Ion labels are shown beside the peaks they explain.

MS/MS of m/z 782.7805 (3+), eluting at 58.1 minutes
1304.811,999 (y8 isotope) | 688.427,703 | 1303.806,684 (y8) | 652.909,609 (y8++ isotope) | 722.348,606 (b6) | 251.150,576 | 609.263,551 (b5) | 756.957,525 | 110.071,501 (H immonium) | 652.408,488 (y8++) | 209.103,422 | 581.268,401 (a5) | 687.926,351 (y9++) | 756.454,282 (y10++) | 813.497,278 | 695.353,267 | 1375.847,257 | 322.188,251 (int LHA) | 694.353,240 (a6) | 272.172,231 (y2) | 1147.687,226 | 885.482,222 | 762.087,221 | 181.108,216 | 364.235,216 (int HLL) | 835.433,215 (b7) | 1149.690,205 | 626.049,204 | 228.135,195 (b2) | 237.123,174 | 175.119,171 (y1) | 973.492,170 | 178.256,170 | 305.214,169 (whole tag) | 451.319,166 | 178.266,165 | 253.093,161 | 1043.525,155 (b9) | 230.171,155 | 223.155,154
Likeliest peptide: LNEDHLLHAPEFIIK[TMTpro]PR
Conf.: 0.99
Mods: a TMTpro tag on K15
Elemental formula: C102[13C]7H173N27[15N]2O28
Calculated mass: 2345.3180 Da
Matched intensity: 56%
Cleavages seen: 8 of 16
From protein: Myomesin-1 (Myom1, Q62234)

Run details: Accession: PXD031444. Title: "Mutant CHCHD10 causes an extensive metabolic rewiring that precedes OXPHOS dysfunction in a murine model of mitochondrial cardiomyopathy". The biological source of the sample is Mus musculus. Conditions of this sample: material: heart. For digestion, trypsin was used. Measured on Orbitrap Fusion Lumos (HCD).